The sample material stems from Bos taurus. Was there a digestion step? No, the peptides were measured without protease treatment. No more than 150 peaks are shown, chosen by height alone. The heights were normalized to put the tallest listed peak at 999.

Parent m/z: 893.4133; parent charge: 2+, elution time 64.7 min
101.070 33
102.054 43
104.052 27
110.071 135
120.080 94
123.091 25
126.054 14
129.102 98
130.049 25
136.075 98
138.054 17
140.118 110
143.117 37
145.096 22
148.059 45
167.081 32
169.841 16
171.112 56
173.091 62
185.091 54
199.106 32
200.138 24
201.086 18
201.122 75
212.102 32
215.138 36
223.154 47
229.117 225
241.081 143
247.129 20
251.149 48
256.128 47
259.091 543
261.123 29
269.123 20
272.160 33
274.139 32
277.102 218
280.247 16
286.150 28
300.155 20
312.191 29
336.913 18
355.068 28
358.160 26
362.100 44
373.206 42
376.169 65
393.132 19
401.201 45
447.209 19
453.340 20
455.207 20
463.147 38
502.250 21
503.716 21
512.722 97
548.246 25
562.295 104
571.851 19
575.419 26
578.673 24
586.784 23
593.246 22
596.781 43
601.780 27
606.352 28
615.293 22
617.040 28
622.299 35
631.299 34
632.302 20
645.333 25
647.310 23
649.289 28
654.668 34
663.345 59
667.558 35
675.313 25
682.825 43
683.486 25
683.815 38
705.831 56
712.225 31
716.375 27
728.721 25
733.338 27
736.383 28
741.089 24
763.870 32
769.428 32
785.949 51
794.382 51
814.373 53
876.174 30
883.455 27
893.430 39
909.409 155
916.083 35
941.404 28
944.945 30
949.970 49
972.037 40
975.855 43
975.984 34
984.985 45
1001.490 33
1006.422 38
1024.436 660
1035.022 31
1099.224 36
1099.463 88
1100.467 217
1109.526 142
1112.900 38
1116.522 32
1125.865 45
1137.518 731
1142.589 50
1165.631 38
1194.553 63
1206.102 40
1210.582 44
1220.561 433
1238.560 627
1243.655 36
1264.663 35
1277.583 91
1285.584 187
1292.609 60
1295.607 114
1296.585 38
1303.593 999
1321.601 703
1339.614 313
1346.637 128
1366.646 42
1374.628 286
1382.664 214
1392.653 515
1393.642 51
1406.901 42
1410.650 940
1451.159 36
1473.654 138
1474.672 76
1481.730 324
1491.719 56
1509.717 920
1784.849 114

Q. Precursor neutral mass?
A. A neutral mass of 1784.812 Da follows from (m/z − 1.00728) × 2.

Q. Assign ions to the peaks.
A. y1+ 148.059 | y2+ 277.102 | y3+ 376.169 | y4+ 447.209 | b2+ 286.150 | b4+ 562.295 | b5+ 663.345 | b6+ 794.382 | b7+ 909.409 | b7++ 455.207 | b8+ 1024.436 | b8++ 512.722 | b9+ 1137.518 | b10+ 1238.560 | b11+ 1339.614 | b12+ 1410.650 | b12++ 705.831 | b13+ 1509.717 | y1-H2O+ 130.049 | y2-H2O+ 259.091 | y3-H2O+ 358.160 | b2-NH3+ 269.123 | b5-H2O+ 645.333 | b8-H2O+ 1006.422 | b8-H2O++ 503.716 | b10-H2O+ 1220.561 | b11-H2O+ 1321.601 | b13-H2O+ 1491.719 | a1+ 102.054 | a9+ 1109.526 | a12+ 1382.664 | a13+ 1481.730 | int(AV-CO) 143.117 | int(TA-CO) 145.096 | int(AV) 171.112 | int(TA) 173.091 | int(DL-CO) 201.122 | int(LT) 215.138 | int(DL) 229.117 | int(TTA-H2O) 256.128 | int(TAV) 272.160 | int(TTA) 274.139 | int(AVE) 300.155 | int(MDD) 362.100 | int(TTAV) 373.206 | int(TAVE) 401.201 | int(TMDD) 463.147 | M immonium 104.052 | Y immonium 136.075

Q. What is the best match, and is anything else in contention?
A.
#1 ERYLTMDDLTTAVEE	99%